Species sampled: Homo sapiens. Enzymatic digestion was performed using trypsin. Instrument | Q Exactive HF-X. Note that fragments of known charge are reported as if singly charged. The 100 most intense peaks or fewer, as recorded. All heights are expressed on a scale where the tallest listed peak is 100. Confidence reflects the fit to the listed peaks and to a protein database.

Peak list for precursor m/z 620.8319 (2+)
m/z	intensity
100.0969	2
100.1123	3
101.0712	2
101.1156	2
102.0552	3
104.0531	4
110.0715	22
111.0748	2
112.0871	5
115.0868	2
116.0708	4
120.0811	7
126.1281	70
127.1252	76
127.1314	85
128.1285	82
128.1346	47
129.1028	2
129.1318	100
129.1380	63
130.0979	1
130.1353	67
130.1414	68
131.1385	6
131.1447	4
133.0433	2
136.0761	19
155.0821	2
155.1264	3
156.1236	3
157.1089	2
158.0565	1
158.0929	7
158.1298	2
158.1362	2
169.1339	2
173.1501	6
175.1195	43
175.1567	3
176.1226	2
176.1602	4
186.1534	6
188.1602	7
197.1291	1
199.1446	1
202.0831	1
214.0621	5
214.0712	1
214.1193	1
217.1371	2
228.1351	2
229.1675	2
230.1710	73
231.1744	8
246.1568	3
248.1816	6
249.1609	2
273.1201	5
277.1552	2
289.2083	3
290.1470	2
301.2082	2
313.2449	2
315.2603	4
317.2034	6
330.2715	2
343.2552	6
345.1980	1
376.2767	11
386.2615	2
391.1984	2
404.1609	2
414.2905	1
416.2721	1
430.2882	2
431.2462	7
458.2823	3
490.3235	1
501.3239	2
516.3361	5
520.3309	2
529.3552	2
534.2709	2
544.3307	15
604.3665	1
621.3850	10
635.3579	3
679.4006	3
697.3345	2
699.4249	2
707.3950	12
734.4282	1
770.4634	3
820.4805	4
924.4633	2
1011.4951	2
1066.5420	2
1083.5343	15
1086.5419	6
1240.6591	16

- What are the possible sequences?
  (tmt)-SNLYLMDR
P(correct): 99%
Could also be: -

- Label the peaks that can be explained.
  immonium M (104.0531), immonium R-NH3 (112.0871), reporter (126.1281), reporter (127.1252), reporter (127.1314), reporter (128.1285), reporter (128.1346), reporter (129.1318), reporter (129.1380), reporter (130.1353), reporter (130.1414), reporter (131.1385), reporter (131.1447), immonium Y (136.0761), y1-H2O (157.1089), y1-NH3 (158.0929), y1 (175.1195), y1 iso1 (176.1226), whole tag (230.1710), whole tag iso1 (231.1744), y2-NH3 (273.1201), a1 (289.2083), y2 (290.1470), b1 (317.2034), internal-NLY (391.1984), y3-NH3 (404.1609), b2 (431.2462), a3 (516.3361), y4 (534.2709), b3 (544.3307), a4 (679.4006), y5 (697.3345), b4 (707.3950), b5 (820.4805), y7 (924.4633), b7 (1066.5420), precursor (1240.6591)

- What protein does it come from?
  Nik-related protein kinase (NRK, Q7Z2Y5), residues 1228 to 1235.

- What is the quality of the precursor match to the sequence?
  Referenced to the computed m/z of 620.8315, the error is +0.6 ppm.

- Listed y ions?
  y1, y2, y4, y5 and y7.

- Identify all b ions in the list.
  b1, b2, b3, b4, b5 and b7.